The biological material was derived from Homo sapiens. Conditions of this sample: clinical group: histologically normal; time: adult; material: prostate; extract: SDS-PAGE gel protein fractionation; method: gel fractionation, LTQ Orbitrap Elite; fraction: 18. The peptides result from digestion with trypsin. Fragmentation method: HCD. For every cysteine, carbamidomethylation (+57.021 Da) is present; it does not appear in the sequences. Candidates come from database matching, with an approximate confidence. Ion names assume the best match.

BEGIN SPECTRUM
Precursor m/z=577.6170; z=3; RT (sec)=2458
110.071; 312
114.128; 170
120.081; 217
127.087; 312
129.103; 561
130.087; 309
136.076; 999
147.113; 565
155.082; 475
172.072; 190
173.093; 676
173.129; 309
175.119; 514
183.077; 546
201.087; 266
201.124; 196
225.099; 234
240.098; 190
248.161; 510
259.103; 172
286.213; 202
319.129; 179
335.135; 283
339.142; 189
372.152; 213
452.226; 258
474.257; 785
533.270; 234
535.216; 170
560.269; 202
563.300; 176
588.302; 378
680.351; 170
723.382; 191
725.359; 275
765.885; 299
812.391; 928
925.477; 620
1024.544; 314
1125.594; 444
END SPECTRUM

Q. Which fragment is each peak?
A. {"110.071": "Imm-H", "129.103": "y(1)-H2O", "130.087": "y(1)-NH3", "136.076": "Imm-Y", "147.113": "y(1)", "172.072": "internal GN", "173.093": "a(2)", "173.129": "internal TV-CO", "183.077": "b(2)-H2O", "201.087": "b(2)", "201.124": "internal TV", "225.099": "internal SH", "240.098": "b(3)-H2O", "248.161": "y(2)", "259.103": "internal SGN", "335.135": "internal GNY", "339.142": "internal SHN", "372.152": "b(4)", "452.226": "internal ISHN", "474.257": "y(4)", "535.216": "b(5)", "563.300": "y(10)++", "588.302": "y(5)", "680.351": "y(12)++", "725.359": "y(6)", "765.885": "y(14)++", "812.391": "y(7)", "925.477": "y(8)", "1024.544": "y(9)", "1125.594": "y(10)"}

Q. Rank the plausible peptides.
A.
1. (+42.01)-ASGNYATVISHNPETK (confidence 99%)

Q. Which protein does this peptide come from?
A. Large ribosomal subunit protein uL2 (RPL8, P62917), residues 129 to 144.